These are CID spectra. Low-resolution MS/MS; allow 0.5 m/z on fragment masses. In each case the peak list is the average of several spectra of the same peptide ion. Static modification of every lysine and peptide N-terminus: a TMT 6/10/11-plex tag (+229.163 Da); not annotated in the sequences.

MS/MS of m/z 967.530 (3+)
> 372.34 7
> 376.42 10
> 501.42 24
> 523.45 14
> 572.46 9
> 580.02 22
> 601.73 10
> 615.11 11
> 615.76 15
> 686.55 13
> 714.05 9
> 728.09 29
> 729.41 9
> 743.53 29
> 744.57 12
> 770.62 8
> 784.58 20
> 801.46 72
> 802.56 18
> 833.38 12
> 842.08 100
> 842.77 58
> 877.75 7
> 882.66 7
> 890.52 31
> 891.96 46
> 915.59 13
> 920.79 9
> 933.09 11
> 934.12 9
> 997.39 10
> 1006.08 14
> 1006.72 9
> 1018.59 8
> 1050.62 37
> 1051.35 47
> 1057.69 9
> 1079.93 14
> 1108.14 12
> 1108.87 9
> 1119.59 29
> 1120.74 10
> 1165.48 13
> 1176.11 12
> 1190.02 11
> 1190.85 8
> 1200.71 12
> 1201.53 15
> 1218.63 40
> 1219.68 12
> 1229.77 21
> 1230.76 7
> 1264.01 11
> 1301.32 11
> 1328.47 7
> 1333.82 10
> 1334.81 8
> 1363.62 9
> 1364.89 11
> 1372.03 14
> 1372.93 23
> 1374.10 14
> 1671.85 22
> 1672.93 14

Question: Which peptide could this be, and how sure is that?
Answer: {"AAEAGGDKAPQIDVTQFGYFK": "99%"}

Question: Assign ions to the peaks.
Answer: 372.34 [b(2)], 376.42 [y(1)], 501.42 [b(3)], 523.45 [y(2)], 572.46 [b(4)], 580.02 [b(8)^2], 686.55 [y(3)], 728.09 [b(11)^2], 743.53 [y(4)], 744.57 [y(4) 13C], 784.58 [b(12)^2], 801.46 [b(7)], 802.56 [b(7) 13C], 842.08 [b(13)^2], 882.66 [b(14)-H2O^2], 890.52 [y(5)], 891.96 [b(14)^2], 933.09 [b(15)-H2O^2], 1006.08 [b(16)^2], 1018.59 [y(6)], 1050.62 [y(14)^2], 1079.93 [b(17)^2], 1108.14 [y(15)^2 or b(18)^2], 1119.59 [y(7)], 1120.74 [y(7) 13C], 1165.48 [y(17)^2], 1190.02 [b(19)^2], 1200.71 [y(18)^2 or y(8)-H2O], 1218.63 [y(8)], 1219.68 [y(8) 13C], 1229.77 [b(9)], 1230.76 [b(9) 13C], 1333.82 [y(9)], 1334.81 [y(9) 13C], 1671.85 [y(12)], 1672.93 [y(12) 13C]

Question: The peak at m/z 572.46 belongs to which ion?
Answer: The signal at m/z 572.46 corresponds to b(4), namely the first 4 residues (AAEA), charge 1+.